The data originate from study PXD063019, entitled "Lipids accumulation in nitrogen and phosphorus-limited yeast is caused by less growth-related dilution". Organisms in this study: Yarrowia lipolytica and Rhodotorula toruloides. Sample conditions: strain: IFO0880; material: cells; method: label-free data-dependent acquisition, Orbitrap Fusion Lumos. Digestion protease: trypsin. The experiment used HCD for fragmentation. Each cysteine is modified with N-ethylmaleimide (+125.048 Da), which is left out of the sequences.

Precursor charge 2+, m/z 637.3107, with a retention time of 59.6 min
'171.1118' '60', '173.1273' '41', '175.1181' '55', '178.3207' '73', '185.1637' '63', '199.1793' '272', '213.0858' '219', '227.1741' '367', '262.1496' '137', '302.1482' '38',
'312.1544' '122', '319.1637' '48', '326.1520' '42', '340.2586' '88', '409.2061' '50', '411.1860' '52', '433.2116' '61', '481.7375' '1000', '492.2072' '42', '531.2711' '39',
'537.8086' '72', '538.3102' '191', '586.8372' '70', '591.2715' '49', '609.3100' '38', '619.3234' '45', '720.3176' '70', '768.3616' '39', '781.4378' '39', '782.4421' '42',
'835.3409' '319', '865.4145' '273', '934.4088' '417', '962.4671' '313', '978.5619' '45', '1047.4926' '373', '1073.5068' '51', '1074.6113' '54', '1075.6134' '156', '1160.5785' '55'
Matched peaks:
175.1181 → y1 +R
319.1637 → y5(2+)
768.3616 → y6 +M
865.4145 → y7 +P
433.2116 → y7(2+)
962.4671 → y8 +P
481.7375 → y8(2+)
531.2711 → y9(2+) +V
213.0858 → b2 +PD
312.1544 → b3 +V
409.2061 → b4 +P
326.1520 → int. PPM
Likeliest peptide: PDVPPMPPMHR
Certainty: 99%
Modifications: none | Chemical formula: C56H88N16O14S2 | Precursor mass error: -3.0 ppm | Share of listed intensity explained: 41% | Neutral mass: 1272.607 Da | Order not fixed by the main ion series: P1-D2, P7-H10